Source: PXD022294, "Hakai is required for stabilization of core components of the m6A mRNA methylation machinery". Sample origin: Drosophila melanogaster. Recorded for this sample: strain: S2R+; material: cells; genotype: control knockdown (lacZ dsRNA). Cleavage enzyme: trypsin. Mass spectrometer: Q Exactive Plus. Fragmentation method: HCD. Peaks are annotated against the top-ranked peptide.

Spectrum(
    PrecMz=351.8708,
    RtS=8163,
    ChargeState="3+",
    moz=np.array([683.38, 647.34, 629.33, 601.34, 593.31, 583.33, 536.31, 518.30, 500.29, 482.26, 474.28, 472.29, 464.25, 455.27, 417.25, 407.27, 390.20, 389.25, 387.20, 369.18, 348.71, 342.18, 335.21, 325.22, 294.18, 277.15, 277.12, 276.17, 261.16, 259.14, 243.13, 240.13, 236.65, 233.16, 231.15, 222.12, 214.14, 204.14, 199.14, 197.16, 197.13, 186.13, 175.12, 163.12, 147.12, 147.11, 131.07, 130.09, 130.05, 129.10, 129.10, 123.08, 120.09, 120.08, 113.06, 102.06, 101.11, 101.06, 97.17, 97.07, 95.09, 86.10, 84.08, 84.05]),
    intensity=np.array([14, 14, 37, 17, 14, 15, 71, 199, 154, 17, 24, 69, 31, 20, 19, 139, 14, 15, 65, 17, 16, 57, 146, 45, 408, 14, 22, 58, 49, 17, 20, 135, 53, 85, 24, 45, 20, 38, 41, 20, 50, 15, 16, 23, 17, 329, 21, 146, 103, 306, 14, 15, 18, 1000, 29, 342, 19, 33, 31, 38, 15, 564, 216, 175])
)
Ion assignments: y1 at 147.11; y2 at 294.18; y3 at 407.27; y3++ at 204.14; y4 at 536.31; y5 at 683.38; b4 at 518.30; b5 at 647.34; y1-H2O at 129.10; y1-NH3 at 130.09; y2-H2O at 276.17; y2-NH3 at 277.15; y3-H2O at 389.25; b2-H2O at 240.13; b4-H2O at 500.29; b5-H2O at 629.33; a1 at 102.06; LF-CO internal at 233.16; EI internal at 243.13; LF internal at 261.16; FE internal at 277.12; LFE internal at 390.20; imm(E-H2O) at 84.05; imm(K-NH3) at 84.08; imm(L/I) at 86.10; imm(K) at 101.11; imm(F) at 120.08
Sequence: EKLFEIFK
Estimated confidence: 99%
Mods: none
Monoisotopic mass: 1052.5906 Da
Matched intensity: 79%
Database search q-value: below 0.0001
Measured neutral mass: 1052.591 Da
Order not shown by the fragments: E1-L3